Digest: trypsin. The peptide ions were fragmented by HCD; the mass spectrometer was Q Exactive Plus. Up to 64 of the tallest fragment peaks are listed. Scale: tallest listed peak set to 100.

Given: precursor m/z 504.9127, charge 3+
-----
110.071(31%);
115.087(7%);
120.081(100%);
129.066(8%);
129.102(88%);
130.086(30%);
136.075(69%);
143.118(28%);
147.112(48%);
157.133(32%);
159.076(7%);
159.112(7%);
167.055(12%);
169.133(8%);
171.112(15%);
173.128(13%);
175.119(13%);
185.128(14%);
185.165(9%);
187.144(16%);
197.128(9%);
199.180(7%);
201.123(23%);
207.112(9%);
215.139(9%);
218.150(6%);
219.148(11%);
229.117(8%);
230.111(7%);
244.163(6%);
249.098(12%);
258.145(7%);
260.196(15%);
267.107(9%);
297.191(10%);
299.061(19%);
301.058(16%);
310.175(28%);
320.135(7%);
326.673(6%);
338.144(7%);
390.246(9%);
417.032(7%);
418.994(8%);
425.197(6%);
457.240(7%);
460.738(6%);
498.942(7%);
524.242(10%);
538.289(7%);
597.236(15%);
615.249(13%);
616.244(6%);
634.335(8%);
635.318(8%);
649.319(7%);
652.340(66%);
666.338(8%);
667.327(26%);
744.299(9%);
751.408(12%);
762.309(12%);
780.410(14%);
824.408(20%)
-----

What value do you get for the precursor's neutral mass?
In daltons, 1511.716, from (m/z − 1.00728) × 3.

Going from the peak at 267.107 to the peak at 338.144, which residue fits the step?
A difference of 71.037 is observed; it matches alanine (A), residue mass 71.037.

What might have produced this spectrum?
- EHAYNFVFN[Deamidated]RSK (very likely, 95%)

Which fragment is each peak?
110.07: immonium H; 120.08: immonium F; 129.10: y_1-H2O; 130.09: y_1-NH3; 136.08: immonium Y; 147.11: y_1; 249.10: b_2-H2O; 267.11: b_2; 320.14: b_3-H2O; 326.67: y_5²⁺; 338.14: b_3; 390.25: y_3; 597.24: b_5-H2O; 615.25: b_5; 634.34: y_5-H2O; 635.32: y_5-NH3; 652.34: y_5; 751.41: y_6

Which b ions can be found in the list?
b2, b3 and b5.

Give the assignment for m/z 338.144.
The ion b_3 accounts for m/z 338.144: the first 3 residues (EHA), charge 1+.